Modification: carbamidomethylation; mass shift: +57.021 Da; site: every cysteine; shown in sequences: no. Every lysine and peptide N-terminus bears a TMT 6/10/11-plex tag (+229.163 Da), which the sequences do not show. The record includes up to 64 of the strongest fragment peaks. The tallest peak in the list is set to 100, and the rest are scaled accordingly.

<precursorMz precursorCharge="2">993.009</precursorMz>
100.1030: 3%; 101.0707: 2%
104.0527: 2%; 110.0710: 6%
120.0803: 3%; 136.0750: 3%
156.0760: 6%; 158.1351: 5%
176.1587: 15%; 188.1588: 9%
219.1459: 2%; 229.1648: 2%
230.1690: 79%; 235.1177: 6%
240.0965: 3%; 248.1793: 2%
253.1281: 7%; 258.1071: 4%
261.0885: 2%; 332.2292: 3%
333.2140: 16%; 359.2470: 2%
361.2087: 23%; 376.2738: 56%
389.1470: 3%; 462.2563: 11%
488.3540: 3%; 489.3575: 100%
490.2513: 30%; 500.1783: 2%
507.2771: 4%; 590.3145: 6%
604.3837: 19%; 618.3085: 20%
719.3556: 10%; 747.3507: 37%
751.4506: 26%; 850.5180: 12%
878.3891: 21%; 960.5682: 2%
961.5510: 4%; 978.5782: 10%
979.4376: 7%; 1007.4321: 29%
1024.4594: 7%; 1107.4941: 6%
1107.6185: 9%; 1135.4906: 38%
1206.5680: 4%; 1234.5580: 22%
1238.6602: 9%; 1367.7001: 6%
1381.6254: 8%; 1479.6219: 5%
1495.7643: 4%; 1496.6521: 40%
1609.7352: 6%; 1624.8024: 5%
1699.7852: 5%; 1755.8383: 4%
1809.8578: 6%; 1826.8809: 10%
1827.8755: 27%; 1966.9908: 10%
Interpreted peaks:
489.3575: y2
230.1690: tag ion
376.2738: y1
1496.6521: b10
1135.4906: b7
747.3507: b4
490.2513: b2
1007.4321: b6
751.4506: y4
361.2087: b1
1234.5580: b8
878.3891: b5
618.3085: b3
604.3837: y3
333.2140: a1
850.5180: y5
462.2563: a2
719.3556: a4
978.5782: y6
1107.6185: y7
1238.6602: y8
1381.6254: b9
979.4376: a6
1107.4941: a7
1367.7001: y9
590.3145: a3
1609.7352: b11
1624.8024: y11
1479.6219: b10-NH3
1495.7643: y10
961.5510: y6-NH3
258.1071: int. EQ
1206.5680: a8
120.0803: Imm-F
389.1470: int. QEM
240.0965: int. EQ-H2O
960.5682: y6-H2O
101.0707: Imm-Q
104.0527: Imm-M
261.0885: int. EM
359.2470: y1-NH3
Peptide candidates:
- MEQEMEQVFDIK (very strong)
PTMs: only the fixed ones
Calculated monoisotopic mass: 1984.0051 Da
Explained intensity: 83%
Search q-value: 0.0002
Protein match: Septin (NEMVEDRAFT_v1g172695, A7SP25)
Residues: 329-340
Taxon: Nematostella vectensis
Neutral mass: 1984.003 Da
Order taken from the database: none

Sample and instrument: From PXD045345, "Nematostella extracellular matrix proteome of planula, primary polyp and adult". The sample derives from Nematostella vectensis. The sample: material: decellularized mesoglea (extracellular matrix). Proteins were cut into peptides with trypsin. Acquired on Q Exactive.